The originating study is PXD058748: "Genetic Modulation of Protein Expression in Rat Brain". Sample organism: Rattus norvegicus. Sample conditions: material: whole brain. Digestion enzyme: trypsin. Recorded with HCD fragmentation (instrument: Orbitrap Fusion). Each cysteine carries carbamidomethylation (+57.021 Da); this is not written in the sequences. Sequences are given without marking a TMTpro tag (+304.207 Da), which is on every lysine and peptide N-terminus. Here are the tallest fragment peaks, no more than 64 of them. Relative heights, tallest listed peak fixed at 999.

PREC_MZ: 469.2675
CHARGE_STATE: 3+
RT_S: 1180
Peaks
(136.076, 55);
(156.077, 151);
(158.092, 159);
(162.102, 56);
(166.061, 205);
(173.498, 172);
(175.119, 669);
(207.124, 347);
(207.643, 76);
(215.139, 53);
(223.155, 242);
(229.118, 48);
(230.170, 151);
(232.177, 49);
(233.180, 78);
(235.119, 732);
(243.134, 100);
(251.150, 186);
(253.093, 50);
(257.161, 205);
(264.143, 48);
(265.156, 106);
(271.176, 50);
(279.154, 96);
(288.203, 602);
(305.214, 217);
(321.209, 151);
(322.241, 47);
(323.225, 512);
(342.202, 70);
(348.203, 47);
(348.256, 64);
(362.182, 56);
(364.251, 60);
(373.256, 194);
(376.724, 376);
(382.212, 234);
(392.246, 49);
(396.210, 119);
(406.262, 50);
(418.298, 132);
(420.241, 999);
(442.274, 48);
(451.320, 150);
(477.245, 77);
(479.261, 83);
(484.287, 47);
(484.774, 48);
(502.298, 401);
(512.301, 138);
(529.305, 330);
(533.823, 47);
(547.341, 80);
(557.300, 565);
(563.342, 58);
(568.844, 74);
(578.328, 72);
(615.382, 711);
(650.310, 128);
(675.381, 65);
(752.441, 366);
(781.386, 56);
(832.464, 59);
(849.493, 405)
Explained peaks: 175.119 (y1 +R); 373.256 (y3 +VV); 502.298 (y4 +E); 615.382 (y5 +I); 752.441 (y6 +H); 376.724 (y6 2+); 849.493 (y7 +P); 420.241 (b1 +D); 557.300 (b2 +H); 279.154 (b2 2+); 396.210 (b4 2+ +PH); 158.092 (y1-NH3); 257.161 (y2-NH3); 484.287 (y4-H2O); 832.464 (y7-NH3); 484.774 (y8-H2O 2+); 392.246 (a1); 529.305 (a2); 207.124 (HP-CO internal); 215.139 (IE-CO internal); 223.155 (HI-CO internal); 229.118 (EV internal); 235.119 (HP internal); 243.134 (IE internal); 251.150 (HI internal); 342.202 (IEV internal); 348.203 (PHI internal); 477.245 (PHIE internal); 479.261 (HIEV internal); 675.381 (PHIEVV internal); 305.214 (whole tag)
Possible peptides:
* DHPHIEVVR (99%)
Molecular formula: C56[13C]7H101N17[15N]2O17
Theoretical neutral mass: 1404.7798 Da
Intensity explained: 67%
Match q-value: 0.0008
Observed mass: 1404.781 Da
Stretches of unproven order: none